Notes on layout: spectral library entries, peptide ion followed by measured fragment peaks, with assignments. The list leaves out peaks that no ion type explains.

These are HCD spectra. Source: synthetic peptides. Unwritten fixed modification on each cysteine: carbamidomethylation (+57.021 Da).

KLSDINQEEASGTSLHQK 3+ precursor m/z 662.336
102.055	12	immonium E
129.102	45	y1-H2O
243.109	11	int(NQ)
257.160	10	y2-H2O
258.145	12	y2-NH3
266.125	10	int(HQ)
275.172	17	y2
336.189	14	b6(2+)
385.711	10	y7(2+)
400.219	12	b7(2+)
412.230	37	y3
429.227	23	y8(2+)
444.245	24	b4
456.229	12	b8-NH3(2+)
464.743	26	b8(2+)
520.261	10	b9-H2O(2+)
525.315	12	y4
529.257	10	b9(2+)
557.329	40	b5
612.347	30	y5
654.340	18	b6-NH3
656.665	11	p-NH3(3+)
671.371	31	b6
713.396	21	y6
770.416	63	y7
782.398	17	b7-NH3
799.432	41	b7
839.435	11	y8-H2O
857.447	90	y8
911.448	20	b8-NH3
928.481	100	b8
1039.512	15	b9-H2O
1057.522	62	b9
1128.552	13	b10
1186.570	13	y11
ID confidence: 99%

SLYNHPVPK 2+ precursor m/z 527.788
129.102	4	y1-H2O
136.076	13	immonium Y
147.113	5	y1
173.129	63	a2
201.123	42	b2
226.155	10	y2-H2O
244.166	90	y2
278.113	4	int(YN)
343.235	4	y3
364.187	11	b3
406.209	3	b7(2+)
419.216	4	y7-NH3(2+)
427.730	100	y7(2+)
440.287	40	y4
454.735	4	b8(2+)
478.233	6	b4
484.272	17	y8(2+)
518.785	22	p-H2O(2+)
519.277	53	p-NH3(2+)
577.346	16	y5
587.293	11	a5
615.288	33	b5
691.388	33	y6
712.344	3	b6
783.417	6	a7
794.391	4	b7-NH3
811.410	89	b7
837.431	5	y7-NH3
854.452	98	y7
908.467	3	b8
ID confidence: 99%